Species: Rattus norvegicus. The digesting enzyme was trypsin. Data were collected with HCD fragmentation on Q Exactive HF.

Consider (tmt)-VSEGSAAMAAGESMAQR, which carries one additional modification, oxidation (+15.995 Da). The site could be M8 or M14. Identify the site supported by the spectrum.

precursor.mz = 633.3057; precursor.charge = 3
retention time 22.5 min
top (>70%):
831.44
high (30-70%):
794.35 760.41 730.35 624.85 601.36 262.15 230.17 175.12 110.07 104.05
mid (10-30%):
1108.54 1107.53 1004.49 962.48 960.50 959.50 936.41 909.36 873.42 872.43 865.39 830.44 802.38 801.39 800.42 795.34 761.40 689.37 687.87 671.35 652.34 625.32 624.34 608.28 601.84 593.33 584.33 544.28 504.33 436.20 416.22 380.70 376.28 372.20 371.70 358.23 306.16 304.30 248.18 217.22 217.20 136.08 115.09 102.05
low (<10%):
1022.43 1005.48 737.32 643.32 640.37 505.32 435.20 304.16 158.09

The peptide is (tmt)-VSEGSAAMAAGESM(ox)AQR, with the modification on M14. M14, not M8, is consistent with y_5 at 608.28, y_7 at 794.35 and y_8 at 865.39.

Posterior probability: 99%
Interpreted peaks: 175.12 y_1, 608.28 y_5, 794.35 y_7, 865.39 y_8, 689.37 b_5, 760.41 b_6, 831.44 b_7, 962.48 b_8, 158.09 y_1-NH3, 730.35 y_7-CH4SO, 801.39 y_8-CH4SO, 872.43 y_9-CH4SO, 584.33 b_4-H2O, 102.05 imm. E, 104.05 imm. M, 230.17 intact tag